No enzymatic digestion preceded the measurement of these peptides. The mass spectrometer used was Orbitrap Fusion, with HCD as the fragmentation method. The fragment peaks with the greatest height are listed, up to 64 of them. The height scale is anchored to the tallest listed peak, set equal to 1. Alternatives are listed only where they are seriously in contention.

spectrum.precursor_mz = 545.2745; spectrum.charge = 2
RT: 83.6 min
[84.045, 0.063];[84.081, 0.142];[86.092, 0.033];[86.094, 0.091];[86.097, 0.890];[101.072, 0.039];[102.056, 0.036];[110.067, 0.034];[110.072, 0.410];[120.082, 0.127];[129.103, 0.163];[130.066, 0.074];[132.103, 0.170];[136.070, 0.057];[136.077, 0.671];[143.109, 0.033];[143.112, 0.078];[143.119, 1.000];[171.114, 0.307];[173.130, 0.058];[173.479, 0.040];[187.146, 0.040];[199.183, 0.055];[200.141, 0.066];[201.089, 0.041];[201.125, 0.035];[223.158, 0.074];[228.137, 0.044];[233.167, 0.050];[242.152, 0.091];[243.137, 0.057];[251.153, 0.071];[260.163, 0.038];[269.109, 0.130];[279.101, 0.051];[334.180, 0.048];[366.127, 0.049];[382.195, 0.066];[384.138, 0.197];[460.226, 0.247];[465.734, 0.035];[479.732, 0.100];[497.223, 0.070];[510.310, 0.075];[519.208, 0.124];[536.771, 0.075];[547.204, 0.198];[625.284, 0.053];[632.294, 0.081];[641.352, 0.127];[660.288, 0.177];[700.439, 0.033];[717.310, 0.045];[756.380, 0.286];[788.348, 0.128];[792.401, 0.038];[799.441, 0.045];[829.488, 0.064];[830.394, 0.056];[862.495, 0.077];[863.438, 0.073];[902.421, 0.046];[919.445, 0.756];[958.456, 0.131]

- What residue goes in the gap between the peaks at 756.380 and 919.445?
  Peak-to-peak difference 163.065; matches tyrosine (Y), residue mass 163.063.

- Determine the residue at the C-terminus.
  L/I, leucine or isoleucine.

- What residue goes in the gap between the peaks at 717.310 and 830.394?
  The residue mass of leucine or isoleucine (L/I) is 113.084, which matches the gap of 113.084.

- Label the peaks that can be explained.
  84.045 = imm. Q-NH3 | 86.097 = imm. L/I | 101.072 = imm. Q | 110.072 = imm. H | 132.103 = y1 | 136.077 = imm. Y | 143.119 = a2 | 171.114 = b2 | 223.158 = HI-CO internal | 242.152 = y2-H2O | 243.137 = y2-NH3 | 251.153 = HI internal | 260.163 = y2 | 269.109 = MH internal | 279.101 = YD internal | 334.180 = b3 | 382.195 = MHI internal | 384.138 = DMH internal | 460.226 = y7(2+) | 479.732 = b8(2+) | 497.223 = DMHI internal | 510.310 = y4 | 536.771 = parent-NH3(2+) | 547.204 = YDMH internal | 641.352 = y5 | 717.310 = b6 | 756.380 = y6 | 830.394 = b7 | 902.421 = y7-NH3 | 919.445 = y7 | 958.456 = b8

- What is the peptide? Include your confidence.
  GLYDMHIQL, 99%

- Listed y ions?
  y1, y2, y4, y5, y6 and y7.

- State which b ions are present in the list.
  b2, b3, b6, b7 and b8.

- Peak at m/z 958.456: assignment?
  m/z 958.456 is b8: the first 8 residues (GLYDMHIQ), charge 1+.

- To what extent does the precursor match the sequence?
  Using the theoretical m/z of 545.2735, one obtains an error of +1.8 ppm.